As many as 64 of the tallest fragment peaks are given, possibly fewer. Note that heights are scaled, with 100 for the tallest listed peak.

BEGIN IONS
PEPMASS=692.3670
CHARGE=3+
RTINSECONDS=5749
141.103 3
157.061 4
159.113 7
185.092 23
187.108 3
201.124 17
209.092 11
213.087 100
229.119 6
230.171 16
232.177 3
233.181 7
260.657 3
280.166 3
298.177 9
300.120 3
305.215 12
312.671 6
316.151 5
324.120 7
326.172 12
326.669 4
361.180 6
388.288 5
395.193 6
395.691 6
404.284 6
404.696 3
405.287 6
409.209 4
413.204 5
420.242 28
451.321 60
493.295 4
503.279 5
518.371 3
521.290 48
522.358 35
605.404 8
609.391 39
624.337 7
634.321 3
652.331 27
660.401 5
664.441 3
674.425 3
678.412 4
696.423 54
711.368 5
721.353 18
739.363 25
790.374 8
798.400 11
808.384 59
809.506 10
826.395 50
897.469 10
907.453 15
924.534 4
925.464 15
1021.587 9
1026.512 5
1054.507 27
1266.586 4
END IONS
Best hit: [TMTpro]-DTMSSVEPDISSAK[TMTpro]
Confidence: 99%
Modified residues: a TMTpro tag on the N-terminus and a TMTpro tag on K14 | Theoretical neutral mass: 2074.0749 Da | Precursor error: +2.0 ppm | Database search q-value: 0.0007 | Protein: Microtubule-associated protein 4 (Map4, Q5M7W5) | Observed mass: 2074.079 Da | Stretches of unproven order: none
Peak identities: 159.113 internal SV-CO | 185.092 internal PD-CO | 187.108 internal SV | 201.124 internal IS | 213.087 internal PD | 229.119 internal VE | 305.215 whole tag | 316.151 internal SVE | 326.172 internal VEP | 413.204 internal SVEP | 420.242 b1 | 451.321 y1 | 493.295 a2 | 503.279 b2-H2O | 521.290 b2 | 522.358 y2 | 609.391 y3 | 624.337 a3 | 634.321 b3-H2O | 652.331 b3 | 678.412 y4-H2O | 696.423 y4 | 711.368 a4 | 721.353 b4-H2O | 739.363 b4 | 798.400 a5 | 808.384 b5-H2O | 809.506 y5 | 826.395 b5 | 897.469 a6 | 907.453 b6-H2O | 924.534 y6 | 925.464 b6 | 1021.587 y7 | 1026.512 a7 | 1054.507 b7 | 1266.586 b9

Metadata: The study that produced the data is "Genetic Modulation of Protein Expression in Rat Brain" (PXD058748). Taxon: Rattus norvegicus. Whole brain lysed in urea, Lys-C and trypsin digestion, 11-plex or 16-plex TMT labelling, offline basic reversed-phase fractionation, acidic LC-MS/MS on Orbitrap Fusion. The sample: material: whole brain. Enzyme: trypsin. Instrument: Orbitrap Fusion, HCD.